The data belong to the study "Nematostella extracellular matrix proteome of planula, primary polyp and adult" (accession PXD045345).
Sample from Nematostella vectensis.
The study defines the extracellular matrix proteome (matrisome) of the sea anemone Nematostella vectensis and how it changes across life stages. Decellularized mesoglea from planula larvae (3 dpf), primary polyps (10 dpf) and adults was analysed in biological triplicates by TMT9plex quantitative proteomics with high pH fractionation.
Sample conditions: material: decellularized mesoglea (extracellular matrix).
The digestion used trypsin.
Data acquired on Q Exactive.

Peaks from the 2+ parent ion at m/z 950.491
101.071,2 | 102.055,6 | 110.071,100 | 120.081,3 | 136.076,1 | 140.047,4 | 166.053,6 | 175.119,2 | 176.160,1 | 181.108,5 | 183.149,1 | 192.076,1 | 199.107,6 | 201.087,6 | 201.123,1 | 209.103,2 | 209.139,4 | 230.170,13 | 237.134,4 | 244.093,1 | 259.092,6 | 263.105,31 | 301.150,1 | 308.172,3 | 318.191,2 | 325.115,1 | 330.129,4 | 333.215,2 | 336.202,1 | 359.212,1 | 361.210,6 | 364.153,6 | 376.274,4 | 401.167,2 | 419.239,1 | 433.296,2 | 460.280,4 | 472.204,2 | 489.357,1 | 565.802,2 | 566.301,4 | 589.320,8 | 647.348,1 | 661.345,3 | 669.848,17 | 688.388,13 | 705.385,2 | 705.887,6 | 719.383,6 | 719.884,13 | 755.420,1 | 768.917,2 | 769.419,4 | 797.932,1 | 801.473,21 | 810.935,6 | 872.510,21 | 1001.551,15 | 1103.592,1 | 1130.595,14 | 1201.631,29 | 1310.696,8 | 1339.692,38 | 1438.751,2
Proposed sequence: [TMT6plex]-MVEVLAEEAHVVTP[Oxidation]M
Certainty: tentative
Other candidates: [TMT6plex]-MVEVLAEEAHVVTPM[Oxidation], tentative
Too few site-determining ions to place the modification firmly.
Annotated peaks for the first candidate:
E immonium	102.055
H immonium	110.071
internal AH-CO	181.108
internal AE	201.087
internal VT	201.123
internal AH	209.103
internal HV-CO	209.139
tag ion	230.170
internal HV	237.134
internal EE	259.092
y2	263.105
internal AHV	308.172
internal AEE	330.129
a1	333.215
internal HVV	336.202
b1	361.210
y3	364.153
internal AEEA	401.167
b2	460.280
b3	589.320
b10^2	669.848
b4	688.388
b11^2	719.383
b12^2	768.917
b5	801.473
b6	872.510
b7	1001.551
b8	1130.595
b9	1201.631